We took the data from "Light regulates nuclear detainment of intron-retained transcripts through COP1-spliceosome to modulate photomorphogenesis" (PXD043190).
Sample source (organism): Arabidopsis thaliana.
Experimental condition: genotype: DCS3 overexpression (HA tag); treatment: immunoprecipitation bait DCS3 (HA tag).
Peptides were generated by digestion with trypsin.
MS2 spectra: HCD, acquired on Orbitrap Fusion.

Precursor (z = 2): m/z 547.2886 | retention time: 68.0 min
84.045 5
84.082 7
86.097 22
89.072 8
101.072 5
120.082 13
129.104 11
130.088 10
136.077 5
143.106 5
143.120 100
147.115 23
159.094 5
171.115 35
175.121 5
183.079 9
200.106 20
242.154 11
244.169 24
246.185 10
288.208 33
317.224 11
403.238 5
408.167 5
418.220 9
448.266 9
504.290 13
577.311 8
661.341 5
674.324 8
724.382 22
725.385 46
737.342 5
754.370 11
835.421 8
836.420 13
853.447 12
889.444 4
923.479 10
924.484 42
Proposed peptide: GIAQFEMAVK
Match confidence: 0.99
Could also be: none close
Modified residues: none
Molecular formula: C49H80N12O14S
Theoretical neutral mass: 1092.5638 Da
Precursor error: -1.0 ppm
Intensity explained: 56%
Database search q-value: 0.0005
Measured neutral mass: 1092.563 Da
What each peak is:
m/z 84.045: imm E-H2O
m/z 84.082: imm K-NH3
m/z 86.097: imm L/I
m/z 101.072: imm Q
m/z 120.082: imm F
m/z 129.104: y1-H2O
m/z 130.088: y1-NH3
m/z 143.120: a2
m/z 147.115: y1
m/z 171.115: b2
m/z 200.106: int(AQ)
m/z 242.154: b3
m/z 246.185: y2
m/z 317.224: y3
m/z 408.167: int(FEM)
m/z 448.266: y4
m/z 577.311: y5
m/z 724.382: y6
m/z 835.421: y7-NH3
m/z 923.479: y8